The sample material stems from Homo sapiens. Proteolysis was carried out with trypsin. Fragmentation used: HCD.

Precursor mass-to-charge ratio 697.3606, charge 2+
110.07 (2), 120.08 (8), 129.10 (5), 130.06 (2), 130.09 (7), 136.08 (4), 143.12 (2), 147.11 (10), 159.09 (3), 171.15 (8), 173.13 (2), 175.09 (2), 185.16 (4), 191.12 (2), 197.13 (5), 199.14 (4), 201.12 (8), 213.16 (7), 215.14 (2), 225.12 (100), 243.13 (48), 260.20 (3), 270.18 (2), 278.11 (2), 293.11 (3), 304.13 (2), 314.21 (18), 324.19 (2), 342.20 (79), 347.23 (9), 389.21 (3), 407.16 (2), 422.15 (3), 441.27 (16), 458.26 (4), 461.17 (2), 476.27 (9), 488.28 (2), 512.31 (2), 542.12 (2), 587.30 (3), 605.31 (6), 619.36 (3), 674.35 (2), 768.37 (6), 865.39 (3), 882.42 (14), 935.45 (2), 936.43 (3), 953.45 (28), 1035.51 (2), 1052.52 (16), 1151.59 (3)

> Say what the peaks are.
147.11 (y1), 260.20 (y2), 347.23 (y3), 476.27 (y4), 605.31 (y5), 768.37 (y6), 882.42 (y7), 953.45 (y8), 1052.52 (y9), 1151.59 (y10), 243.13 (b2), 342.20 (b3), 441.27 (b4), 512.31 (b5), 129.10 (y1-H2O), 130.09 (y1-NH3), 458.26 (y4-H2O), 587.30 (y5-H2O), 865.39 (y7-NH3), 936.43 (y8-NH3), 225.12 (b2-H2O), 324.19 (b3-H2O), 215.14 (a2), 314.21 (a3), 171.15 (VV-CO internal), 173.13 (SI-CO internal), 185.16 (IV-CO internal), 199.14 (VV internal), 201.12 (SI internal), 213.16 (IV internal), 270.18 (VVA internal), 278.11 (NY internal), 293.11 (YE internal), 407.16 (NYE internal), 422.15 (YEE internal), 136.08 (imm Y)

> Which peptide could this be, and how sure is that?
[+42.0106]-SIVVANYEESIK
Estimated probability: 99%
Competing matches: none close

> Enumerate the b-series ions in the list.
b2, b3, b4 and b5.

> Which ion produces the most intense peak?
The annotation at m/z 225.12 is b2-H2O, which stands for the first 2 residues (SI), charge 1+ after loss of water.

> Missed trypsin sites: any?
No site was missed.

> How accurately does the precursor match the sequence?
Expected m/z 697.3641; deviation -5.0 ppm.